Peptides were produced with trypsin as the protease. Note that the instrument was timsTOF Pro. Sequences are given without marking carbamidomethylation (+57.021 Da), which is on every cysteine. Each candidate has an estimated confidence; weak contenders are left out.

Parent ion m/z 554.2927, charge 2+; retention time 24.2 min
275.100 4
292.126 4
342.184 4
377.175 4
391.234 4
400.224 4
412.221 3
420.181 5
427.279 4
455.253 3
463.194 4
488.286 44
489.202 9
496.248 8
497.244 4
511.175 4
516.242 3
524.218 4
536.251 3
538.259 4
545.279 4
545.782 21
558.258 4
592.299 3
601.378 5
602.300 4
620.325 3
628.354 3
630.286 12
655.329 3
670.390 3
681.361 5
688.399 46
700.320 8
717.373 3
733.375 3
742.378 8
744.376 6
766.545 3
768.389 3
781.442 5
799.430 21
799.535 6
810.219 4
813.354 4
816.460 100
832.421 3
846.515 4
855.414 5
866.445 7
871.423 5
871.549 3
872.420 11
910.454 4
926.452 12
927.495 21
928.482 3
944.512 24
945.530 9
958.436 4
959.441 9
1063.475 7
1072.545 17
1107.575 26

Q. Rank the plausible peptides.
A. YQQSLPMLK
Reliability: 99%

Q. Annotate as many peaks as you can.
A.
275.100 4 b2-17
292.126 4 b2
342.184 4 int. LPM
377.175 4 n/a
391.234 4 y3
400.224 4 y7-17^2+
412.221 3 n/a
420.181 5 b3
427.279 4 n/a
455.253 3 n/a
463.194 4 n/a
488.286 44 y4
489.202 9 b4-18
496.248 8 n/a
497.244 4 n/a
511.175 4 n/a
516.242 3 n/a
524.218 4 n/a
536.251 3 n/a
538.259 4 n/a
545.279 4 p-18^2+
545.782 21 p-17^2+
558.258 4 n/a
592.299 3 n/a
601.378 5 n/a
602.300 4 n/a
620.325 3 n/a
628.354 3 n/a
630.286 12 n/a
655.329 3 n/a
670.390 3 y6-18
681.361 5 n/a
688.399 46 y6
700.320 8 b6-17
717.373 3 n/a
733.375 3 n/a
742.378 8 n/a
744.376 6 n/a
766.545 3 n/a
768.389 3 n/a
781.442 5 n/a
799.430 21 y7-17
799.535 6 n/a
810.219 4 n/a
813.354 4 n/a
816.460 100 y7
832.421 3 n/a
846.515 4 n/a
855.414 5 n/a
866.445 7 n/a
871.423 5 n/a
871.549 3 n/a
872.420 11 n/a
910.454 4 n/a
926.452 12 n/a
927.495 21 y8-17
928.482 3 n/a
944.512 24 y8
945.530 9 n/a
958.436 4 n/a
959.441 9 n/a
1063.475 7 n/a
1072.545 17 n/a
1107.575 26 p